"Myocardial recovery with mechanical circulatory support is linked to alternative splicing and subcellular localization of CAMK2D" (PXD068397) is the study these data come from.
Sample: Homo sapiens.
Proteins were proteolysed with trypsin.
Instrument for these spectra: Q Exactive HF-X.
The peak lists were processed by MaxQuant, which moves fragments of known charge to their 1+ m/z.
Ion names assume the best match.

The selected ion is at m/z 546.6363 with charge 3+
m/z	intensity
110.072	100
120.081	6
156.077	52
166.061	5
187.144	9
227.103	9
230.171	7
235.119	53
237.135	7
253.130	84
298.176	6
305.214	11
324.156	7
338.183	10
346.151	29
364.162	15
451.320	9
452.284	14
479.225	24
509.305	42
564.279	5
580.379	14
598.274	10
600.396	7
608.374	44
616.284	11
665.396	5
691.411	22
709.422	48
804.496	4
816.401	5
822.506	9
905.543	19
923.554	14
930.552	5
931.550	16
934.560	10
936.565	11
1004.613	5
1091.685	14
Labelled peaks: y1 = 156.08; y2 = 253.13; y4 = 479.23; y5 = 616.28; y7 = 816.40; b1 = 452.28; b2 = 509.31; b3 = 608.37; b4 = 709.42; b5 = 822.51; b6 = 923.55; y2-H2O = 235.12; y3-H2O = 364.16; y5-H2O = 598.27; b4-H2O = 691.41; b5-H2O = 804.50; b6-H2O = 905.54; b7-H2O = 1004.61; a3 = 580.38; int PE = 227.10; int VH = 237.14; int PEP = 324.16; int TVH = 338.18; imm. H = 110.07; imm. F = 120.08; tag ion = 305.21
Best hit: [TMTpro]-FGVTITVHPEPH
Match confidence: high
Chemical formula: C70[13C]7H117N17[15N]2O20; Monoisotopic mass: 1636.8898 Da; Matched intensity: 82%; Specificity: one end was not made by the enzyme; Stretches of unproven order: P9-E10